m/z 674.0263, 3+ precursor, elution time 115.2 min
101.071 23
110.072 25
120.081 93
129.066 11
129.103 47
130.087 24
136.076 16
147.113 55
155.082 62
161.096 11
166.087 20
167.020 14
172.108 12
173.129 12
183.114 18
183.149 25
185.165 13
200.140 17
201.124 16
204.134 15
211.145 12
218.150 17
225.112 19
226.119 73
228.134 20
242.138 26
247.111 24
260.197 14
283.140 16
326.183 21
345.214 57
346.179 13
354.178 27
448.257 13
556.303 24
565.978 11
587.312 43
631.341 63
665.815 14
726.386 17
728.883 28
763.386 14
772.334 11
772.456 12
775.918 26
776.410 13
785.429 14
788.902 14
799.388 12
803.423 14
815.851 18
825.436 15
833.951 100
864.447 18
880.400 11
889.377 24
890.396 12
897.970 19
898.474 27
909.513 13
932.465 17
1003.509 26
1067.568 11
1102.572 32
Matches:
#1 GAPGAPIGNTFQHVQSLPTK | 0.99
Molecular formula: C90H142N26O27
Theoretical neutral mass: 2019.0538 Da
Mass error: +1.6 ppm
Bonds covered: 10 of 19
Organism: Homo sapiens
Residues the ladder does not order: G1-A2, G8-Q12, V14-L17, P18-T19
What each peak is:
y15²⁺	833.951
immonium F	120.081
b3	226.119
y18³⁺	631.341
y3	345.214
y1	147.113
y1-H2O	129.103
y13²⁺	728.883
b5	354.178
y17²⁺ 13C	898.474
immonium H	110.072
y1-NH3	130.087
a2	101.071
a5	326.183
y17²⁺	897.970
b4	283.140
y15-NH3²⁺	825.436
y14²⁺	785.429
y8	909.513
y14-H2O²⁺	776.410
y7	772.456
b2	129.066

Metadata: Taxon: Homo sapiens. Sample conditions: method: Q Exactive, LC-MS/MS. The spectra were recorded with HCD fragmentation.